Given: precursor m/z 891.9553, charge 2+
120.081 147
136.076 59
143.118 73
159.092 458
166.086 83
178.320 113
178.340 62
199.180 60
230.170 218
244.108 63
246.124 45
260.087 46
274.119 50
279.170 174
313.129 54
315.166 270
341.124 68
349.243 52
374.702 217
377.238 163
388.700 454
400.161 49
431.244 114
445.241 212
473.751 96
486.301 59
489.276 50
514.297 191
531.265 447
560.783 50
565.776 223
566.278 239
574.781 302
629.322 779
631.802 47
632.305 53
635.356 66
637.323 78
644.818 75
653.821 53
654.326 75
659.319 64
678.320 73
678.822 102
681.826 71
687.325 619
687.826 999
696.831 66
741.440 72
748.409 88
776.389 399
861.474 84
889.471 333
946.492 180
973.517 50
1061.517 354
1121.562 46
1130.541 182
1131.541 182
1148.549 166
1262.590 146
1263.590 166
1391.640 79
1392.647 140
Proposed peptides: {"[+229.1629]-FHDFLGDSWGILF": "99%"}
Modified residues: a TMT 6/10/11-plex tag on the N-terminus | Theoretical neutral mass: 1781.8980 Da | Mass error: -1.1 ppm | Intensity explained: 69% | Backbone bonds with an ion: 11 of 12 | Protein match: Peroxiredoxin-6 (PRDX6, P30041) | Protein positions: 25-37 | Measured neutral mass: 1781.896 Da | Termini: one end was not made by the enzyme | Stretches of unproven order: W9-G10
Interpreted peaks:
* 120.081 = imm(F)
* 159.092 = imm(W)
* 166.086 = y1
* 230.170 = tag ion
* 244.108 = int. WG
* 246.124 = int. SW-CO
* 260.087 = int. GDS
* 274.119 = int. SW
* 279.170 = y2
* 349.243 = a1
* 377.238 = b1
* 400.161 = int. HDF
* 473.751 = b6^2
* 486.301 = a2
* 514.297 = b2
* 531.265 = b7^2
* 565.776 = b8-H2O^2
* 566.278 = b8-H2O^2 iso1
* 574.781 = b8^2
* 629.322 = b3
* 635.356 = y5
* 687.325 = b10-H2O^2
* 687.826 = b10-H2O^2 iso1
* 776.389 = b4
* 861.474 = a5
* 889.471 = b5
* 946.492 = b6
* 1061.517 = b7
* 1130.541 = b8-H2O
* 1131.541 = b8-H2O iso1
* 1148.549 = b8
* 1391.640 = b10

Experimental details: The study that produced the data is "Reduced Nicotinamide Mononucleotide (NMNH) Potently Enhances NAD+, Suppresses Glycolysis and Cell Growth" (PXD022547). The biological material was derived from Homo sapiens. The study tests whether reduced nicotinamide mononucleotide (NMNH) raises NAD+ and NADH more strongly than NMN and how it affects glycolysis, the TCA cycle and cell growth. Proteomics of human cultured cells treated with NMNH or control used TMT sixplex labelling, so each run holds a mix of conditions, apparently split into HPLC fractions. Experimental condition: material: cultured cells. Digestion protease: trypsin. MS2 spectra: HCD, acquired on Orbitrap Fusion Lumos.